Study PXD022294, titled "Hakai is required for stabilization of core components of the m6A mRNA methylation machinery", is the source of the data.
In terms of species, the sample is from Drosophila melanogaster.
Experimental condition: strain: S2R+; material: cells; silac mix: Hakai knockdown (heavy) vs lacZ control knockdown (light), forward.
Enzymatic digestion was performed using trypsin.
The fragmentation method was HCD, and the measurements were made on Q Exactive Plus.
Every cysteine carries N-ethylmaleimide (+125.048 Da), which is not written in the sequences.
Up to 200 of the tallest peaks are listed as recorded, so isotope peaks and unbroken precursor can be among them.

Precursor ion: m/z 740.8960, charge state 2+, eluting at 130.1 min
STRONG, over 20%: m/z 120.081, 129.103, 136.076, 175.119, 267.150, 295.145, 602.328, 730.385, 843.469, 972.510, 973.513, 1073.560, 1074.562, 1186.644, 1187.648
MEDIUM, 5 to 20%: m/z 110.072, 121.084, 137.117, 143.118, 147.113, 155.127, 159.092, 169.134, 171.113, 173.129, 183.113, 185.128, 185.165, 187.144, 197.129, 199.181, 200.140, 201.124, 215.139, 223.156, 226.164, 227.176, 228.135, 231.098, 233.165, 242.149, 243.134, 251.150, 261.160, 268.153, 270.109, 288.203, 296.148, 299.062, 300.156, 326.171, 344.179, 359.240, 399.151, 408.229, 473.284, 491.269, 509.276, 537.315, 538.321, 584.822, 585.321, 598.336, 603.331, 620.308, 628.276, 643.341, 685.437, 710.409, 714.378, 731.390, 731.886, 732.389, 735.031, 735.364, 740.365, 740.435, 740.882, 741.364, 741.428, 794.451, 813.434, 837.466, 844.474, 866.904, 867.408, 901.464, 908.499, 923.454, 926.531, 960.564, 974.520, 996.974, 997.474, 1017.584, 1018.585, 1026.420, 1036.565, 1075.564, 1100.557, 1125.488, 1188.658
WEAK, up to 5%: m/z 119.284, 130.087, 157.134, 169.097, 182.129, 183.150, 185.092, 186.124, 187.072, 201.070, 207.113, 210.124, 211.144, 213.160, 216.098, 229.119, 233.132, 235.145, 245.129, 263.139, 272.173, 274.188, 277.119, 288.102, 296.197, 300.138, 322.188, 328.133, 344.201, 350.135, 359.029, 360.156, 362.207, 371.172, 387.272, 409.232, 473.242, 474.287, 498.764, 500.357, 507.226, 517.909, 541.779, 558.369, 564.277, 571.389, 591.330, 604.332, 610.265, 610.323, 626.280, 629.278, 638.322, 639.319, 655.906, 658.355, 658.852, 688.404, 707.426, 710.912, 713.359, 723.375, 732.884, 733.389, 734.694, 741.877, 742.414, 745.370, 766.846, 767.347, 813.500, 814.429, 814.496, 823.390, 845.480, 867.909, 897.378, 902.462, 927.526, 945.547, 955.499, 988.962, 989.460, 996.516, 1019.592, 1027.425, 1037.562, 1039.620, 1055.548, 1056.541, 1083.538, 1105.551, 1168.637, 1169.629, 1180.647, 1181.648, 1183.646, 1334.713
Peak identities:
mz,ion
175.119,y1 +R
288.203,y2 +L
359.240,y3 +A
473.284,y4 +N
602.328,y5 +E
730.385,y6 +Q
843.469,y7 +L
972.510,y8 +E
1073.560,y9 +T
1186.644,y10 +L
295.145,b2 +FF
408.229,b3 +L
509.276,b4 +T
638.322,b5 +E
713.359,y6-NH3
1055.548,y9-H2O
1056.541,y9-NH3
1168.637,y10-H2O
584.822,y10-H2O^2
658.355,y11-H2O^2
658.852,y11-NH3^2
491.269,b4-H2O
620.308,b5-H2O
267.150,a2
610.323,a5
157.134,AL-CO internal
185.128,AL internal
187.144,LT-CO internal
197.129,LT-H2O internal
215.139,LT internal
231.098,TE internal
233.165,FL-CO internal
242.149,LQ internal
243.134,EL internal
261.160,FL internal
326.171,LTE-H2O internal
344.179,LTE internal
362.207,FLT internal
120.081,imm F
121.084,imm F 13C
268.153,a2 13C
296.148,b2 13C
409.232,b3 13C
474.287,y4 13C
585.321,y10-H2O^2 13C
603.331,y5 13C
604.332,y5 13C2
731.390,y6 13C
732.389,y6 13C2
733.389,y6 13C3
844.474,y7 13C
845.480,y7 13C2
973.513,y8 13C
974.520,y8 13C2
1074.562,y9 13C
1075.564,y9 13C2
1187.648,y10 13C
1188.658,y10 13C2
Interpretation: FFLTELQENALR
Confidence: 99%
PTMs: none; Molecular formula: C68H105N17O20; Mass error: +3.6 ppm; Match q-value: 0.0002; Protein match: LD38858p (Dmel\CG15445, Q9VRF3); Protein's organism: Drosophila melanogaster; Precursor neutral mass: 1479.777 Da; Order not fixed by the main ion series: none